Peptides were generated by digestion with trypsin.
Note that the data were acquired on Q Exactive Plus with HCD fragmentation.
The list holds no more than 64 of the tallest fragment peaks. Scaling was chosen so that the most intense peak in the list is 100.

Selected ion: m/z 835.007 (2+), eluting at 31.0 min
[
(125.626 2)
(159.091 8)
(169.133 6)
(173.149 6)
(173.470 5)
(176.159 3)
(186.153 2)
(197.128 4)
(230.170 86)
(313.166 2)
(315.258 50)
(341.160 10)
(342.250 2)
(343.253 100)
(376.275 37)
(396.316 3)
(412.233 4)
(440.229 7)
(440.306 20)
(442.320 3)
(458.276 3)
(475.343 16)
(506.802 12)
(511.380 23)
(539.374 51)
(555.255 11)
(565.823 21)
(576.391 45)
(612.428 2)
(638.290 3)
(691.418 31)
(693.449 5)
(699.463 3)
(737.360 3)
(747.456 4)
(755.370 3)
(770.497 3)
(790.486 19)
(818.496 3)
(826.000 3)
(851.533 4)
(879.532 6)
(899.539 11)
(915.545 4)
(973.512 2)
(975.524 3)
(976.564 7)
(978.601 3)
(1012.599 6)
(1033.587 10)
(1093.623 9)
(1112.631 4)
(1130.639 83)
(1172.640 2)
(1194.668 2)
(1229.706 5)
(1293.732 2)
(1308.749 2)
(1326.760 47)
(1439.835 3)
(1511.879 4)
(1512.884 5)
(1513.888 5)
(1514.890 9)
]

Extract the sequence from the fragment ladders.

The precursor has m/z 835.007 and charge 2+, which gives a neutral mass of 1667.999 Da.

y series, reading in from the C-terminus, initial value water plus a proton (19.018):
y1 376.275: +357.257 = K(+229.16)
y2 475.343: +99.068 = V
y3 576.391: +101.048 = T
y4 691.418: +115.027 = D
y5 790.486: +99.068 = V
y6 976.564: +186.078 = W
y7 1033.587: +57.023 = G
y8 1130.639: +97.052 = P
y9 1229.706: +99.067 = V
y10 1326.760: +97.054 = P
From the final y ion to the whole peptide (MH+): 342.25 = L/I with the terminal +229.16

b ions, from the N-terminus, starting at a proton (1.007):
b1 343.253: +342.246 = L/I with the terminal +229.16
b2 440.306: +97.053 = P
b3 539.374: +99.068 = V
b5 693.449: +154.075 = maybe G + P; order not shown
b6 879.532: +186.083 = W
b7 978.601: +99.069 = V
b8 1093.623: +115.022 = D
b9 1194.668: +101.045 = T
b10 1293.732: +99.064 = V
Step from the last b ion to MH+ less water: 357.26 = K(+229.16)

The match is the peptide [+229.1629]-LPVPGWVDTVK[+229.1629]. Its calculated mass is 1668.002 Da. The steps do not tell L from I, so the letters chosen there are not shown by the ladders.

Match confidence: 0.99
Fragment assignments:
* 376.275 = y1+
* 475.343 = y2+
* 576.391 = y3+
* 691.418 = y4+
* 790.486 = y5+
* 976.564 = y6+
* 1033.587 = y7+
* 1130.639 = y8+
* 565.823 = y8++
* 1229.706 = y9+
* 1326.760 = y10+
* 343.253 = b1+
* 440.306 = b2+
* 539.374 = b3+
* 693.449 = b5+
* 879.532 = b6+
* 978.601 = b7+
* 1093.623 = b8+
* 1194.668 = b9+
* 1293.732 = b10+
* 1112.631 = y8-H2O+
* 1308.749 = y10-H2O+
* 315.258 = a1+
* 511.380 = a3+
* 851.533 = a6+
* 826.000 = p-H2O++
* 169.133 = PV-CO internal
* 197.128 = PV internal
* 341.160 = PGW internal
* 440.229 = VPGW internal
* 555.255 = PGWVD internal
* 159.091 = imm W
* 230.170 = cleaved tag